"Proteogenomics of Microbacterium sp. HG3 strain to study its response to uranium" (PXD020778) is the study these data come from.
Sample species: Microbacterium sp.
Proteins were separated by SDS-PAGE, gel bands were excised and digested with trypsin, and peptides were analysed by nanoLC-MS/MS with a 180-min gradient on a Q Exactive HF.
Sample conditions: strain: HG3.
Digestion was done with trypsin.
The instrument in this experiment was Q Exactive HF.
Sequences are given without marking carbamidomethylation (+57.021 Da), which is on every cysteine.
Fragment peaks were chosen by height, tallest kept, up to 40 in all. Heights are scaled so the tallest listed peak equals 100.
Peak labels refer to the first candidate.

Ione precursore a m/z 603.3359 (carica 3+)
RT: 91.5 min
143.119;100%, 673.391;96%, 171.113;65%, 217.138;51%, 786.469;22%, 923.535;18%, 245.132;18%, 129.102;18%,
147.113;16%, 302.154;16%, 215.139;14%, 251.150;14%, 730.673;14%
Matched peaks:
| m/z | ion |
|---|---|
| 147.11 | y1 +K |
| 673.39 | y7 |
| 786.47 | y8 +L |
| 923.54 | y9 +H |
| 171.11 | b2 +VA |
| 302.15 | b3 +M |
| 129.10 | y1-H2O |
| 143.12 | a2 |
| 217.14 | int ML-CO |
| 245.13 | int ML |
| 251.15 | int LH |
Proposed sequence: VAMLLDELHLPLGTASK
Chance of being right: 0.90
PTMs: none | Theoretical neutral mass: 1806.9914 Da | Explained intensity: 94% | Cleavages seen: 6 of 16 | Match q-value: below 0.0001